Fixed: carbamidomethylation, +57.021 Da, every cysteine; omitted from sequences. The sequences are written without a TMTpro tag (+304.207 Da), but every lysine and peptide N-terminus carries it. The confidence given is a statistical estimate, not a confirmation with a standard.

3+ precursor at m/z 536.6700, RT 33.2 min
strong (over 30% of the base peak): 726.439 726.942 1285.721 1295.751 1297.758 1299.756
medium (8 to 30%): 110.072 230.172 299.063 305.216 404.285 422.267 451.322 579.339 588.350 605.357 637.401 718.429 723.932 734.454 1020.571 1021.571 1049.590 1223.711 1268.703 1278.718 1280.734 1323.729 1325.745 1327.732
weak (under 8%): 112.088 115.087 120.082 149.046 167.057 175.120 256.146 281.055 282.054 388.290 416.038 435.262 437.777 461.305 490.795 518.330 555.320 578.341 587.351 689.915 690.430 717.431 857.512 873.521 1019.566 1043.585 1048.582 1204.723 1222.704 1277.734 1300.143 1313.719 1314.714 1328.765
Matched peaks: 112.088 = imm R-NH3, 305.216 = cleaved tag, 404.285 = b1, 437.777 = b6^2+, 451.322 = y1, 461.305 = b2, 518.330 = b3, 579.339 = b8^2+, 587.351 = b4-H2O, 605.357 = b4, 637.401 = y2, 717.431 = y3-NH3, 718.429 = b5, 734.454 = y3, 857.512 = b6-NH3, 873.521 = y4-NH3, 1204.723 = y8
Proposed sequence: VGGSIRPWK
Posterior probability: 99%
Mods: only the fixed ones
Formula: C62[13C]14H124N16[15N]4O17
Intensity explained: 21%
Bonds covered: 8 of 8
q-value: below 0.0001
Order taken from the database: none

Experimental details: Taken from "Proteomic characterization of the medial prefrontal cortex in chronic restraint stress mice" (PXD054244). Taxonomy: Mus musculus. Enzyme used for proteolysis: trypsin. The spectra were recorded on Orbitrap Fusion Lumos.